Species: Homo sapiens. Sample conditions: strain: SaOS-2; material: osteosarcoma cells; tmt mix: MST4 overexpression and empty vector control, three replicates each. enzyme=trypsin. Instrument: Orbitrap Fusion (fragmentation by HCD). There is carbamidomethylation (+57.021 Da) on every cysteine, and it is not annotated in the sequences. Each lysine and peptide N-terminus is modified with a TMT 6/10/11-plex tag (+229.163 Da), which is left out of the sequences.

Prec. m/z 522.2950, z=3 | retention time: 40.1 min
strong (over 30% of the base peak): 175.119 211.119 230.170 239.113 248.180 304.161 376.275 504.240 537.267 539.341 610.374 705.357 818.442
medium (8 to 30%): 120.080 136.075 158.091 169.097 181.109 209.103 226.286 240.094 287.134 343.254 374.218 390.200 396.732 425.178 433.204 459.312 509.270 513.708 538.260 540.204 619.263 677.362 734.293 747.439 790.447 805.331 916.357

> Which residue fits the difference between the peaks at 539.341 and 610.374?
The spacing of 71.033 matches alanine (A), whose residue mass is 71.037.

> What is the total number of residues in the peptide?
It contains 9 residues.

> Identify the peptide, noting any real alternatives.
CFPAIHAYK (99%)

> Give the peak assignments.
y1 376.275 | y2 539.341 | y3 610.374 | y4 747.439 | y4^2+ 374.218 | b1 390.200 | b2 537.267 | b4 705.357 | b5 818.442 | a2 509.270 | a4 677.362 | a5 790.447 | internal PA 169.097 | internal HA-CO 181.109 | internal HA 209.103 | immonium F 120.080 | immonium Y 136.075 | cleaved tag 230.170

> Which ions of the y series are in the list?
y1, y2, y3 and y4.

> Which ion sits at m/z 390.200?
m/z 390.200 is identified as b1, representing the first residue (C), charge 1+.

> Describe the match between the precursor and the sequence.
Since the calculated m/z is 522.2952, the error works out to -0.4 ppm.